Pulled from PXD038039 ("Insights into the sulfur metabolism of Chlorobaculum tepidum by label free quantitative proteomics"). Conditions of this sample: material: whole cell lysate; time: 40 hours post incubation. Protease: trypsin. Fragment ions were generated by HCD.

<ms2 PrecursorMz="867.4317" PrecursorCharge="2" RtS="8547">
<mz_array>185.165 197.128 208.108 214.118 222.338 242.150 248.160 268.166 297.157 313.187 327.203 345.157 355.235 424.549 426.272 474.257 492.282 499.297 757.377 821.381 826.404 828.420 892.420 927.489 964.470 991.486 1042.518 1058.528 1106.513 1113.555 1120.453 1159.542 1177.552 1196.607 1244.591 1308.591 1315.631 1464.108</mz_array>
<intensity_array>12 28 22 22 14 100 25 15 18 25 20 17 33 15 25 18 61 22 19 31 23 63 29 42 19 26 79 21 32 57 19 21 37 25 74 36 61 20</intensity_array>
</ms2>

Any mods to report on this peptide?
Yes, this peptide has oxidation on M14.

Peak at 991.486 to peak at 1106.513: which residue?
The spacing comes out at 115.027. That corresponds to aspartate (D), residue mass 115.027.

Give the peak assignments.
821.381 = y6+, 892.420 = y7+ +A, 991.486 = y8+ +V, 1106.513 = y9+ +D, 1177.552 = y10+ +A, 1308.591 = y11+ +M, 242.150 = b3+ +AAV, 355.235 = b4+ +I, 426.272 = b5+ +A, 1042.518 = b11+, 499.297 = y4-CH4SO+, 828.420 = y7-CH4SO+, 927.489 = y8-CH4SO+, 1113.555 = y10-CH4SO+, 1159.542 = y10-H2O+, 1244.591 = y11-CH4SO+, 1315.631 = y12-CH4SO+

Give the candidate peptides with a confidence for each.
1. AAVIAMADVAEEIM[Oxidation]QR | almost certain, 99%

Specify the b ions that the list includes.
b3, b4, b5 and b11.